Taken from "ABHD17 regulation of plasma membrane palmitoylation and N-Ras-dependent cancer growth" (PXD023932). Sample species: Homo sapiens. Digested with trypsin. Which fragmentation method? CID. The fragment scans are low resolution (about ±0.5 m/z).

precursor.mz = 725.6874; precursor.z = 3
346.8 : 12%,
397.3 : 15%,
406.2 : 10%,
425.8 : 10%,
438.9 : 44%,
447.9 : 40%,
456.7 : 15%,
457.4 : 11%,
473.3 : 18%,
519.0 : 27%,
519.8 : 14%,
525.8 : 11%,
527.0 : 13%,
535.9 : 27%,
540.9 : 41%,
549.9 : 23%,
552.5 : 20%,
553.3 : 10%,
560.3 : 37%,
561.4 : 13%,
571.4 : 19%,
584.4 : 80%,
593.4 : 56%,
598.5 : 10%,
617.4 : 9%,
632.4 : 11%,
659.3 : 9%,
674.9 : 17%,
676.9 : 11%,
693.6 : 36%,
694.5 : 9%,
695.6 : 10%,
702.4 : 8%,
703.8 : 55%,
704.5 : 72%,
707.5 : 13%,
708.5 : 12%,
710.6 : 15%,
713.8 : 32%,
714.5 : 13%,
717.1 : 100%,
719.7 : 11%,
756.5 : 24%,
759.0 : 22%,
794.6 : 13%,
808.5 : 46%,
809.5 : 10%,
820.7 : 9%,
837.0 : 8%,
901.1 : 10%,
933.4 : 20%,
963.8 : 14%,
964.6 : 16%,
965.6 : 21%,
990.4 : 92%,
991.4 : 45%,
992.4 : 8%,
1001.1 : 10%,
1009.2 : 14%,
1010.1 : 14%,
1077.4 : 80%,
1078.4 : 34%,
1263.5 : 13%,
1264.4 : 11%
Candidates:
  [TMT6plex]-NAHSATTWSGQ[Ammonia-loss]YVGGAEAR, likely
Measured neutral mass: 2174.040 Da
Ions assigned:
346.8 : 12% ?,
397.3 : 15% ?,
406.2 : 10% b6^2+,
425.8 : 10% ?,
438.9 : 44% ?,
447.9 : 40% ?,
456.7 : 15% b7^2+,
457.4 : 11% ?,
473.3 : 18% ?,
519.0 : 27% ?,
519.8 : 14% ?,
525.8 : 11% ?,
527.0 : 13% ?,
535.9 : 27% ?,
540.9 : 41% ?,
549.9 : 23% b8^2+,
552.5 : 20% ?,
553.3 : 10% ?,
560.3 : 37% y6,
561.4 : 13% y6 isotope,
571.4 : 19% ?,
584.4 : 80% b9-18^2+,
593.4 : 56% b9^2+,
598.5 : 10% ?,
617.4 : 9% ?,
632.4 : 11% y12^2+,
659.3 : 9% y7,
674.9 : 17% ?,
676.9 : 11% ?,
693.6 : 36% ?,
694.5 : 9% ?,
695.6 : 10% ?,
702.4 : 8% ?,
703.8 : 55% ?,
704.5 : 72% ?,
707.5 : 13% ?,
708.5 : 12% ?,
710.6 : 15% ?,
713.8 : 32% ?,
714.5 : 13% ?,
717.1 : 100% ?,
719.7 : 11% precursor-18^3+,
756.5 : 24% ?,
759.0 : 22% b12^2+,
794.6 : 13% ?,
808.5 : 46% b13^2+,
809.5 : 10% ?,
820.7 : 9% ?,
837.0 : 8% b14^2+,
901.1 : 10% b16^2+,
933.4 : 20% y9,
963.8 : 14% ?,
964.6 : 16% ?,
965.6 : 21% b17^2+,
990.4 : 92% y10,
991.4 : 45% y10 isotope,
992.4 : 8% ?,
1001.1 : 10% b18^2+,
1009.2 : 14% ?,
1010.1 : 14% ?,
1077.4 : 80% y11,
1078.4 : 34% y11 isotope,
1263.5 : 13% y12,
1264.4 : 11% y12 isotope